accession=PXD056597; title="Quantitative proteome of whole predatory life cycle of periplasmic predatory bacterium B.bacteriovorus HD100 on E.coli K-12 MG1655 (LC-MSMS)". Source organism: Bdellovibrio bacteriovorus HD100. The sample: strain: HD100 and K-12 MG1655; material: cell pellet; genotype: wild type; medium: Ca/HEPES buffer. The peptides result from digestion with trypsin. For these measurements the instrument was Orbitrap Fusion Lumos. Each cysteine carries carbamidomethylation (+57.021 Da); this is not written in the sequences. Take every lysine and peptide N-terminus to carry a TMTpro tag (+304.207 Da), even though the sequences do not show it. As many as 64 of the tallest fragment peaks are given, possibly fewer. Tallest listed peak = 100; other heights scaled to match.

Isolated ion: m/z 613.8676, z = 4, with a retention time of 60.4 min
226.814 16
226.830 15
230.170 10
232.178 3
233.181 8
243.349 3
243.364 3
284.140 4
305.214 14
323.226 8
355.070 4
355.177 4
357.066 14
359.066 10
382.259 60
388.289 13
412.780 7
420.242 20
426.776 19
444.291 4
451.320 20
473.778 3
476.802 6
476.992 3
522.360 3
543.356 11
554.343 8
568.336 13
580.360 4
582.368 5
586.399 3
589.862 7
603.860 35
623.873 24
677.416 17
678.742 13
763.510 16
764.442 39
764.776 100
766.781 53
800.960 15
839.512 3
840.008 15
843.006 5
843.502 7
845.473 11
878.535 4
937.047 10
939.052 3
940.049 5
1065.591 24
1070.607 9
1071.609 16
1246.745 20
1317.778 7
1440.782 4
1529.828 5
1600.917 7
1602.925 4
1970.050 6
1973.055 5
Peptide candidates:
  DKPWAPTGIDGVKR | probable
Modified residues: only the fixed ones
Explained intensity: 33%
Observed mass: 2451.441 Da
Assigned peaks:
305.214  tag ion
355.177  int(PWA)
382.259  y4++
420.242  b1+
426.776  b2++
568.336  b4++
603.860  b5++
623.873  y9++
763.510  y4+
800.960  y12++
845.473  b10++
878.535  y5+
1246.745  y9+
1317.778  y10+
1600.917  y12+